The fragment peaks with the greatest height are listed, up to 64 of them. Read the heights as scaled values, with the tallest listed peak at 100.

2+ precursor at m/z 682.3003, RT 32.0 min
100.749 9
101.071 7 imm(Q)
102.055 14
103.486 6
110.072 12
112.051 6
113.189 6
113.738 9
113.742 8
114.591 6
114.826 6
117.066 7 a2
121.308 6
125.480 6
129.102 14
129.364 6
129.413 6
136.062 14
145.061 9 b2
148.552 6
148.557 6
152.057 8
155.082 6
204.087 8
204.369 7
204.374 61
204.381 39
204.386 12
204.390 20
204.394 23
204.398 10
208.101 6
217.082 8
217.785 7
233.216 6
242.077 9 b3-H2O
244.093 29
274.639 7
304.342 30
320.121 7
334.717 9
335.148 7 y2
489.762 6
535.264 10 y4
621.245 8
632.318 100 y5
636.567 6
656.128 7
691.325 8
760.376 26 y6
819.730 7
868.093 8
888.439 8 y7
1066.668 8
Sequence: GSDDTQQPSLC(+57.02)R (99%)
Modified residues: carbamidomethylation on C11
Calculated mass: 1362.5834 Da
Mass error: +1.9 ppm
Matched intensity: 27%
Order taken from the database: G1-S2, D3-T5, S9-L10, C11-R12

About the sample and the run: Proteins were subjected to digestion with trypsin. Instrument of acquisition: Q Exactive.